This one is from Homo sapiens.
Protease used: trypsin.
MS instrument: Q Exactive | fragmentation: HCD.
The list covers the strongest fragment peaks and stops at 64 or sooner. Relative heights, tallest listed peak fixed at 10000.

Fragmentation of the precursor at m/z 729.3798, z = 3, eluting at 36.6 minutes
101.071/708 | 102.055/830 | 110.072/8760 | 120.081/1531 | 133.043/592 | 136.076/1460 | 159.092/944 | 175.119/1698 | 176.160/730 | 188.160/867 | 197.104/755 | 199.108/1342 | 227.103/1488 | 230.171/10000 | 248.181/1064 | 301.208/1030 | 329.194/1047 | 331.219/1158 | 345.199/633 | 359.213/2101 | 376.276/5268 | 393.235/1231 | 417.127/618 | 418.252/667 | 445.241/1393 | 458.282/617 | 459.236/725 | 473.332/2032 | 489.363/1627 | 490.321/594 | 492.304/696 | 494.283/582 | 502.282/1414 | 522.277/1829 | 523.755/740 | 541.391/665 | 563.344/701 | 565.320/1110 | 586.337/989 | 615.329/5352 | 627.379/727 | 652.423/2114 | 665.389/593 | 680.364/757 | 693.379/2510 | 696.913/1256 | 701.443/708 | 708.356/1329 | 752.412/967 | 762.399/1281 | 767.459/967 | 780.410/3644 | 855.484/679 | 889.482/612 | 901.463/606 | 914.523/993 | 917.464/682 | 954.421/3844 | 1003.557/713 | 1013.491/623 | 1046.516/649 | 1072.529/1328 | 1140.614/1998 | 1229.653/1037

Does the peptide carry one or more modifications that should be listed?
Yes, it is modified: a TMT 6/10/11-plex tag on the N-terminus and a TMT 6/10/11-plex tag on K14.

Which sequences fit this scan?
1) (tmt)-STFQSHEPEFDYLK(tmt) | 0.99

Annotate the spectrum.
101.07 imm. Q
102.06 imm. E
110.07 imm. H
120.08 imm. F
136.08 imm. Y
230.17 tag ion
376.28 y1
418.25 b2
459.24 b6^2
489.36 y2
522.28 y6^2
523.76 b7^2
565.32 b3
652.42 y3
693.38 b4
752.41 a5
762.40 b5-H2O
767.46 y4
780.41 b5
914.52 y5
917.46 b6
1046.52 b7
1140.61 y7

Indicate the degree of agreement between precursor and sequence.
Since the calculated m/z is 729.3772, the error works out to +3.6 ppm.

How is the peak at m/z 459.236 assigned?
The ion observed at m/z 459.236 is b6^2. It represents the first 6 residues (STFQSH), charge 2+.

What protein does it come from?
Serine/threonine-protein phosphatase 2A 55 kDa regulatory subunit B gamma isoform (PPP2R2C, Q9Y2T4), residues 71 to 84 (not unique: other genes encoding it, 3).